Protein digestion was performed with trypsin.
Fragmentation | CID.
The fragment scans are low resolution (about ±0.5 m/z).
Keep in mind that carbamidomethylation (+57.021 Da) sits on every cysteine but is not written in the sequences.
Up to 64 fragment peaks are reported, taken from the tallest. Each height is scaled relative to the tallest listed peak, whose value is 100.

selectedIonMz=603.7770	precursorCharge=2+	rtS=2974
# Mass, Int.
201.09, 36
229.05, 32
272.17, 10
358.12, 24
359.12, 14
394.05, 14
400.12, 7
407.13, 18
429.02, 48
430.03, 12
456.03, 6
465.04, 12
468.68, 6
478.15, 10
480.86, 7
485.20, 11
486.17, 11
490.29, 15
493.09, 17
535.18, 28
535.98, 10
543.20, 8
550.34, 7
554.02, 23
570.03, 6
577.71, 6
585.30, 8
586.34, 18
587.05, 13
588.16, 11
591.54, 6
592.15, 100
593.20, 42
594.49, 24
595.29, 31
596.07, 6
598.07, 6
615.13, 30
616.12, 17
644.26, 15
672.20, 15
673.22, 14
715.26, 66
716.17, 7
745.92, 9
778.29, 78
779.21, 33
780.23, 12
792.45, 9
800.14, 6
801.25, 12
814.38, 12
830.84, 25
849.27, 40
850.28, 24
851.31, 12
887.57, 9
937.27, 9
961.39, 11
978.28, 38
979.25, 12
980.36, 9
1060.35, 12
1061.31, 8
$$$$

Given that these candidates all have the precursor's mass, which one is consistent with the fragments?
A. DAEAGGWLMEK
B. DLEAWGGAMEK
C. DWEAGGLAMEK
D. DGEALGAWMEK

It's B: DLEAWGGAMEK. Looking at matched b and y ions, we get 3 for A, 14 for B, 6 for C and 6 for D.

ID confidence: 99%
Peak identities: 407.13 = y3 | 478.15 = y4 | 535.18 = y5 | 592.15 = y6 | 778.29 = y7 | 849.27 = y8 | 978.28 = y9 | 229.05 = b2 | 358.12 = b3 | 429.02 = b4 | 615.13 = b5 | 672.20 = b6 | 800.14 = b8 | 1060.35 = b10 | 480.86 = y9-H2O^2 | 201.09 = a2 | 430.03 = b4+i | 593.20 = y6+i | 779.21 = y7+i | 850.28 = y8+i | 979.25 = y9+i | 1061.31 = b10+i